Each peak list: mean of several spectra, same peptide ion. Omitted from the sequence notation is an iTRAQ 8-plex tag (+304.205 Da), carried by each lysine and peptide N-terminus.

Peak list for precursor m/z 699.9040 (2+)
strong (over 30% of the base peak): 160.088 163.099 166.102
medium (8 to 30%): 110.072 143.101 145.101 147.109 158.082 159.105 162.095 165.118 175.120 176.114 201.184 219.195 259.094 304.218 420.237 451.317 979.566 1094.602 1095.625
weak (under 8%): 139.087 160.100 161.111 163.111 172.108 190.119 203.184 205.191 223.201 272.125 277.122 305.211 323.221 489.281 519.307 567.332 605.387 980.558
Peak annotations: 175.120 -> y1, 420.237 -> b1, 110.072 -> immonium H, 979.566 -> y9, 305.211 -> whole tag, 980.558 -> y9+i, 567.332 -> y5, 519.307 -> b2
Call: DVIEAAHALR - 90%
Modified residues: only the fixed ones
Elemental formula: C54[13C]7H103N18[15N]O18
Theoretical neutral mass: 1397.7934 Da
Explained intensity: 16%
Source protein: 1-phosphofructokinase (fruK, P0AEW9)
Species: Escherichia coli
Residues whose order the peaks leave open: I3-A5, A6-L9

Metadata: The sample derives from Escherichia coli. The experiment used HCD for fragmentation.